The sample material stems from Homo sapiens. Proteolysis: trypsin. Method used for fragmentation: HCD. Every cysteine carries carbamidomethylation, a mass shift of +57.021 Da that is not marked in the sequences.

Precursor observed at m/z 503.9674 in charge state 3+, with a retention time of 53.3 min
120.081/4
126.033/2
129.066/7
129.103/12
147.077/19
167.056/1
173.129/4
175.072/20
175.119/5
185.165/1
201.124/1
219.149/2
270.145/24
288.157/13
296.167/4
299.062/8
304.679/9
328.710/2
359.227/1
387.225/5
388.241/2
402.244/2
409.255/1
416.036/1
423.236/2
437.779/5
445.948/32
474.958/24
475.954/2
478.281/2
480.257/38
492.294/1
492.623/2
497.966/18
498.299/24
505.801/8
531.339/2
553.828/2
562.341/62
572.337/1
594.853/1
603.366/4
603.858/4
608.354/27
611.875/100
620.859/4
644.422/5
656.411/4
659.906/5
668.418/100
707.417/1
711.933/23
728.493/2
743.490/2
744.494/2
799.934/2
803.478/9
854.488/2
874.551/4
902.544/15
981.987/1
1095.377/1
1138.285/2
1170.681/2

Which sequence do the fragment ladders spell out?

A precursor at m/z 503.9674 with charge 3+ means a neutral mass of 1508.880 Da.

y series from the C-terminal end, starting value H2O + H+ (19.018):
y1 175.119: +156.101 = R
y3 423.236: +248.117 = maybe F + T; order not shown
y4 480.257: +57.021 = G
y5 608.354: +128.097 = K
y6 707.417: +99.063 = V
y7 854.488: +147.071 = F
Spacing between the final y ion and MH+: 655.40 = a gap of unknown composition

Here is the b series, read from the N-terminus and starting from a proton (1.007):
b2 175.072: +174.065 = a gap consistent with S + S
b3 288.157: +113.085 = L/I
b4 387.225: +99.068 = V
b6 656.411: +269.186 = maybe L/I + R; order not shown
b7 803.478: +147.067 = F
b8 902.544: +99.066 = V

Together the steps give <174.065>LV<269.186>FVKG<248.117>R, with each open stretch written as its mass. Read L as L or I.

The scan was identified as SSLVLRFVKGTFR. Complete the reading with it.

SS weighs 174.064, for the gap of 174.065.
LR weighs 269.185, for the gap of 269.186.
TF weighs 248.116, for the gap of 248.117.
Its calculated mass is 1508.883 Da, and the precursor gives 1508.880.

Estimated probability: 0.99
Identified fragments:
668.418  y11++
611.875  y10++
562.341  y9++
480.257  y4
445.948  y11+++
608.354  y5
270.145  b3-H2O
474.958  y12+++
498.299  precursor-NH3+++
711.933  y12++
175.072  b2
147.077  a2
497.966  precursor-H2O+++
902.544  b8
288.157  b3
304.679  y5++
803.478  b7
505.801  y8++
387.225  b4
659.906  y11-NH3++
175.119  y1
120.081  imm. F
656.411  b6
296.167  y5-NH3++
603.366  y10-NH3++
173.129  int. SL-CO
874.551  a8
553.828  y9-NH3++
854.488  y7
402.244  b7++
531.339  int. RFVK
423.236  y3
328.710  b6++
201.124  int. SL
707.417  y6
594.853  b11++
359.227  a4